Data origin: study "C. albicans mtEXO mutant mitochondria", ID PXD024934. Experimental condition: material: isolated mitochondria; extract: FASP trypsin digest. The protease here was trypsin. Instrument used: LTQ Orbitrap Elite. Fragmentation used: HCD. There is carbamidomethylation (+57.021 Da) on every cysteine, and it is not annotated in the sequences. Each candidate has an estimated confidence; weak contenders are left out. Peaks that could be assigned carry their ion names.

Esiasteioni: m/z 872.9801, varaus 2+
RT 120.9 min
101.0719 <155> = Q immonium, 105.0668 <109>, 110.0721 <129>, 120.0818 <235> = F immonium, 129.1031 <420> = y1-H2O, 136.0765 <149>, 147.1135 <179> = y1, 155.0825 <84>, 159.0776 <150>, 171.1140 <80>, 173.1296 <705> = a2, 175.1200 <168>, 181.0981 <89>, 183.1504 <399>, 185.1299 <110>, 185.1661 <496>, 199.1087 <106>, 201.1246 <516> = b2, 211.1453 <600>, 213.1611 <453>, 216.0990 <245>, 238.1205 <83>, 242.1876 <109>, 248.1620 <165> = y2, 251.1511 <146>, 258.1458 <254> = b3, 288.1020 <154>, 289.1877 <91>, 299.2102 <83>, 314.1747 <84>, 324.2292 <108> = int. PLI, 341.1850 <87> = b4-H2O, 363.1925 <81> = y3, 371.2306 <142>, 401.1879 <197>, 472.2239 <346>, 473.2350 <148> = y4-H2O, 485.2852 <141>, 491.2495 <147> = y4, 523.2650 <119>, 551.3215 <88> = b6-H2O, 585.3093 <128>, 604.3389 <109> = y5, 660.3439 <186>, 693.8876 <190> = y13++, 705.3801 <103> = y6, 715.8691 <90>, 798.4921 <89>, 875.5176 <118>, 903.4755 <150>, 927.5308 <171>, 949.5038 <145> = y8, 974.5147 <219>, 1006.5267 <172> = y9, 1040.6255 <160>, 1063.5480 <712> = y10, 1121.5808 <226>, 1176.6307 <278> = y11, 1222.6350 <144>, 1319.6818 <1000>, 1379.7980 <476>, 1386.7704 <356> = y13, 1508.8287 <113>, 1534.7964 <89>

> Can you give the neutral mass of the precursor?
1743.946 Da, obtained as 2 × (m/z − 1.00728).

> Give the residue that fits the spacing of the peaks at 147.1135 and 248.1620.
The match is threonine (T): gap 101.0485, residue mass 101.0477.

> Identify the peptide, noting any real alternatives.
{"SIGTPLIGGPFTLQDTK": "99%"}

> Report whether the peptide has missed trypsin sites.
None were missed.